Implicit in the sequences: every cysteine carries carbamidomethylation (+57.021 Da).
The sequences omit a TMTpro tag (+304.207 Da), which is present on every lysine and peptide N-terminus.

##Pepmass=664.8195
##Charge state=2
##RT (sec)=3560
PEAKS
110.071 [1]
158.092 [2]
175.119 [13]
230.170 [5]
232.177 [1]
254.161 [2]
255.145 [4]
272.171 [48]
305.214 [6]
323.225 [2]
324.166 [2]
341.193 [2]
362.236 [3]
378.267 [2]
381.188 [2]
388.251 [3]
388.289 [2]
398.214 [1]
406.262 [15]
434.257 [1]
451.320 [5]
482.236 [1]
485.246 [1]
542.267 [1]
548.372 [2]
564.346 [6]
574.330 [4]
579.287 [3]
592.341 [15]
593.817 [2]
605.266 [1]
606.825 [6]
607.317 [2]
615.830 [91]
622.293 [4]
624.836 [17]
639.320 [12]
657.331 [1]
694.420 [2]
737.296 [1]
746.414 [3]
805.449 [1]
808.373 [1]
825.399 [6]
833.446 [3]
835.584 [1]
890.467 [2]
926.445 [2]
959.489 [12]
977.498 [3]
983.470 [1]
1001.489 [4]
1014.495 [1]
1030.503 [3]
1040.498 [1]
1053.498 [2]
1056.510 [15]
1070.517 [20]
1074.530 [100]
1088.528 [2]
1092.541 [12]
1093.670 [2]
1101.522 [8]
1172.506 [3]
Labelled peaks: 175.12 is y(1) +R | 272.17 is y(2) +P | 737.30 is y(7) | 406.26 is b(1) +T | 592.34 is b(2) +W | 746.41 is b(4) +PG | 833.45 is b(5) +S | 890.47 is b(6) +G | 158.09 is y(1)-NH3 | 254.16 is y(2)-H2O | 255.15 is y(2)-NH3 | 341.19 is y(3)-H3PO4 | 398.21 is y(4)-H3PO4 | 485.25 is y(5)-H3PO4 | 542.27 is y(6)-H3PO4 | 639.32 is y(7)-H3PO4 | 825.40 is y(8)-H3PO4 | 574.33 is b(2)-H2O | 959.49 is b(7)-H3PO4 | 378.27 is a(1) | 564.35 is a(2) | 805.45 is a(5) | 615.83 is parent-H3PO4^2 | 305.21 is tag ion
Call: TWPGSGS(ph)PR, probability 0.99
Intensity explained: 50%
Cleavages seen: 7 of 8
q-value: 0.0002
Taxon: Mus musculus
Measured neutral mass: 1327.624 Da
Order taken from the database: P3-G4

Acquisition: The sample was taken from Mus musculus. Cell lysis in SDS/TEAB, S-trap trypsin digestion, TMTpro labelling, basic pH fractionation into 12 concatenated fractions; part analysed as total proteome, rest Fe-NTA phosphopeptide enriched; nanoLC C18 120 min gradient, Orbitrap Eclipse DDA. Conditions of this sample: material: chondrocytes; extract: phosphopeptide enriched (Fe-NTA); fraction: 11. Cleavage enzyme: trypsin.